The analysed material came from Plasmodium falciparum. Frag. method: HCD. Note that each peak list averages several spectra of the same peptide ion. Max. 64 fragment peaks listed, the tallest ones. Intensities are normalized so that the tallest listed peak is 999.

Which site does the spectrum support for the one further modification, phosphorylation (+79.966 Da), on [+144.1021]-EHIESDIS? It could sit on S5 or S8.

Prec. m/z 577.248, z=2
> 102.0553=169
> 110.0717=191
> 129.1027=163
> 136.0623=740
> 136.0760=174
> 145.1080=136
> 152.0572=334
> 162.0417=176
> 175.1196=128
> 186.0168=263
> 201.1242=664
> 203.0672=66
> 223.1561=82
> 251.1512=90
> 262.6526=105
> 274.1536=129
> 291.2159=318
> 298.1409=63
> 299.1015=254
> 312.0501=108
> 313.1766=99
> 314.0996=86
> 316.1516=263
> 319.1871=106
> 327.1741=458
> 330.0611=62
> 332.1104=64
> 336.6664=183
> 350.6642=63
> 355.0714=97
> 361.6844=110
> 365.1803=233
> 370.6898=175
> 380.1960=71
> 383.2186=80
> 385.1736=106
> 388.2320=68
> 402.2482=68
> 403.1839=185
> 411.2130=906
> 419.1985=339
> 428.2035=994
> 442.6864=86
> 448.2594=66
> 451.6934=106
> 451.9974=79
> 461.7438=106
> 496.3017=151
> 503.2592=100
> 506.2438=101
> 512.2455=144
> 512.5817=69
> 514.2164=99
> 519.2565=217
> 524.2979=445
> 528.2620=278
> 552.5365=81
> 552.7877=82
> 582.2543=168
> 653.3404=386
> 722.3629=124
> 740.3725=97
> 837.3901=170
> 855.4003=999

Evidence: y1 at 186.0168, b6^2+ at 428.2035 and b6 at 855.4003. Fits S8. Does not fit S5. The location is S8: [+144.1021]-EHIESDIS[+79.9663].

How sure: 99%
Peak annotations: {"b6": 855.4003, "b6^2+": 428.2035, "b2": 411.2130, "y2-H3PO4": 201.1242, "b4^2+": 327.1741, "b3": 524.2979, "b4": 653.3404, "b6-H2O^2+": 419.1985, "precursor-H3PO4^2+": 528.2620, "y1": 186.0168, "y3-H3PO4": 316.1516, "y2": 299.1015, "imm. H": 110.0717, "y4-H3PO4": 403.1839, "b5^2+": 370.6898, "b6-H2O": 837.3901, "imm. E": 102.0553, "a3": 496.3017, "whole tag": 145.1080, "b1": 274.1536, "b5-H2O": 722.3629, "b5-H2O^2+": 361.6844, "b5": 740.3725, "int. HI": 251.1512, "int. ESD-H2O": 314.0996, "int. HI-CO": 223.1561, "a2": 383.2186, "int. HIE": 380.1960, "int. SD": 203.0672, "int. ESD": 332.1104}